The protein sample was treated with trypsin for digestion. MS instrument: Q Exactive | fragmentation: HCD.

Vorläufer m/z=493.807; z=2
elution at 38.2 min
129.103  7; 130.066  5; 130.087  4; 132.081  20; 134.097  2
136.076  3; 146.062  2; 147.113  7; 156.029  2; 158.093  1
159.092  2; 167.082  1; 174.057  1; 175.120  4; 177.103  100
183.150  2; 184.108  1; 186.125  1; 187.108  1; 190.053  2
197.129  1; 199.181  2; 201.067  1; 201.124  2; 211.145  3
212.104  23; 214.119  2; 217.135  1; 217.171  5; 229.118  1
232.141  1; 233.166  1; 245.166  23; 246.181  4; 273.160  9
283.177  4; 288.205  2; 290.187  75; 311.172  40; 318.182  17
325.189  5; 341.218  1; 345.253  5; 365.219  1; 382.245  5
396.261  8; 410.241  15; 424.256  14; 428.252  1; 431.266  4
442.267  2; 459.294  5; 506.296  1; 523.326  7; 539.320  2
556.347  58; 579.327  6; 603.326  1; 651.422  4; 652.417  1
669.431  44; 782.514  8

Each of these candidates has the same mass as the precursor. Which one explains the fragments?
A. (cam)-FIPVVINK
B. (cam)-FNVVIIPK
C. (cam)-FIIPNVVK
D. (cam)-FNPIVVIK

Answer: C

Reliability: probable
Marked peaks: 129.103: y1-H2O | 130.087: y1-NH3 | 147.113: y1 | 177.103: a1 | 183.150: int IP-CO | 184.108: int PN-CO | 186.125: int NV-CO | 211.145: int IP | 212.104: int PN | 214.119: int NV | 246.181: y2 | 290.187: a2 | 311.172: int PNV | 318.182: b2 | 325.189: int IPN | 345.253: y3 | 410.241: int PNVV | 424.256: int IPNV | 431.266: b3 | 442.267: y4-NH3 | 459.294: y4 | 539.320: y5-NH3 | 556.347: y5 | 669.431: y6 | 782.514: y7